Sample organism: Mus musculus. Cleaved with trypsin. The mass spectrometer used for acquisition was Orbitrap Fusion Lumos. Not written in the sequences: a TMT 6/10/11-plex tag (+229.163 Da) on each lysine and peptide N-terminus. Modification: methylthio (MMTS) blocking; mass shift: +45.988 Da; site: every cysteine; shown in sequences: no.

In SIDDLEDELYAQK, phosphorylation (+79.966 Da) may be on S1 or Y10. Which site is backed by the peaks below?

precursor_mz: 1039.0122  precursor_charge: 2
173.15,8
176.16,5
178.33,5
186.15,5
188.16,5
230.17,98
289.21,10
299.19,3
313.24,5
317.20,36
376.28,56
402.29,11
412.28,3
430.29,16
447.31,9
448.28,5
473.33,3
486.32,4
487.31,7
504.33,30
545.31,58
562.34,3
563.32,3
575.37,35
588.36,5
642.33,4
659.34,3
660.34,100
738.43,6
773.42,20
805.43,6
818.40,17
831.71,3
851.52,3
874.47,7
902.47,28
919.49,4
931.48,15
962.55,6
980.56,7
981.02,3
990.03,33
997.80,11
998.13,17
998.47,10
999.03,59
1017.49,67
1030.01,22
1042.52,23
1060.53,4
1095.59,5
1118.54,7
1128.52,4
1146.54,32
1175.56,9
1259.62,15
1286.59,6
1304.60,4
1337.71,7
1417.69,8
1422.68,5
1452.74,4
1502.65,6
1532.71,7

The modification must be on Y10, not on S1, to fit b3 at 545.31, b4 at 660.34 and b7 at 1017.49. The modification lies on Y10, hence SIDDLEDELY(ph)AQK.

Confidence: 0.99
Explained peaks: y1 +K 376.28; y2 +Q 504.33; y3 +A 575.37; y4 +Y(ph) 818.40; y5 +L 931.48; y6 +E 1060.53; y7 +D 1175.56; y8 +E 1304.60; y9 +L 1417.69; y10 +D 1532.71; b1 +S 317.20; b2 +I 430.29; b3 +D 545.31; b4 +D 660.34; b5 +L 773.42; b6 +E 902.47; b7 +D 1017.49; b8 +E 1146.54; b9 +L 1259.62; b10 +Y(ph) 1502.65; y2-H2O 486.32; y2-NH3 487.31; y6-H2O 1042.52; y8-H2O 1286.59; b2-H2O 412.28; b4-H2O 642.33; b8-H2O 1128.52; a1 289.21; a2 402.29; a6 874.47; a8 1118.54; precursor-H3PO4 2+ 990.03; precursor-H2O 2+ 1030.01; intact tag 230.17